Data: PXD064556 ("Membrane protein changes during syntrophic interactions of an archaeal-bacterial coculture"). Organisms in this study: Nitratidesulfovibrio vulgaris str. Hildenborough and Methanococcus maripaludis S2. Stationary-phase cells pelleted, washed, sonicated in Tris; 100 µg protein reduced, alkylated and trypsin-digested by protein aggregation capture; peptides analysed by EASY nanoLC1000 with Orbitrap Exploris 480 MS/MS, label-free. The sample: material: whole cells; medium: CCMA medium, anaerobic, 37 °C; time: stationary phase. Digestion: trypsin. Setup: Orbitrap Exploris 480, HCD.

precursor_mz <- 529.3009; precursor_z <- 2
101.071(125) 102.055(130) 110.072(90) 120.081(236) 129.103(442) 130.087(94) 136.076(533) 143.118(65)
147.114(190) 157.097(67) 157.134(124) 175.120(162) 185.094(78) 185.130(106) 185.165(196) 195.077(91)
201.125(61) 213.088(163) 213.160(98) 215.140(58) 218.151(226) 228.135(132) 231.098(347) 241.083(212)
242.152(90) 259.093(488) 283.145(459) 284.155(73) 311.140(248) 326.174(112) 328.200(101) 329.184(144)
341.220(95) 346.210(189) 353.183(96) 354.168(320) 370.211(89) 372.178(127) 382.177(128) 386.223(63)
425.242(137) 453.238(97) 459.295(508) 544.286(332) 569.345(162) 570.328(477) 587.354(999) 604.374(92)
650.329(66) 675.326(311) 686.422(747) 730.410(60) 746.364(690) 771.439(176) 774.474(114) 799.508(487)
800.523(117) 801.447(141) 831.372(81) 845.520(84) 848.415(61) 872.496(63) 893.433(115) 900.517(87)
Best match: EELVQLQAK
Probability correct: 0.99
Runners-up: -
Modified residues: none
Chemical formula: C46H80N12O16
Matched intensity: 55%
Bond coverage: 7 of 8
Protein: endopeptidase La (DVU_1472, Q72C12)
Position in protein: 212-220
Organism: Nitratidesulfovibrio vulgaris
Neutral mass: 1056.587 Da
Fragment ions: y5 = 587.354 | y6 = 686.422 | y4 = 459.295 | b2 = 259.093 | y7 = 799.508 | y5-NH3 = 570.328 | y1-H2O = 129.103 | a2 = 231.098 | b3-H2O = 354.168 | y2 = 218.151 | b2-H2O = 241.083 | int(LV-CO) = 185.165 | y1 = 147.114 | y3 = 346.210 | y3-NH3 = 329.184 | int(VQ) = 228.135 | a1 = 102.055 | b3 = 372.178 | imm(Q) = 101.071 | y3-H2O = 328.200 | int(LV) = 213.160 | b4-H2O = 453.238 | int(LVQ) = 341.220 | y1-NH3 = 130.087 | int(QL) = 242.152 | int(QLQ) = 370.211 | y2-NH3 = 201.125
Probable second peptide in the scan: YFAMGSGPAR (2+), giving y1 = 175.120 | b2 = 311.140 | b3 = 382.177 | y6 = 544.286 | y7 = 675.326 | y8 = 746.364 | y9 = 893.433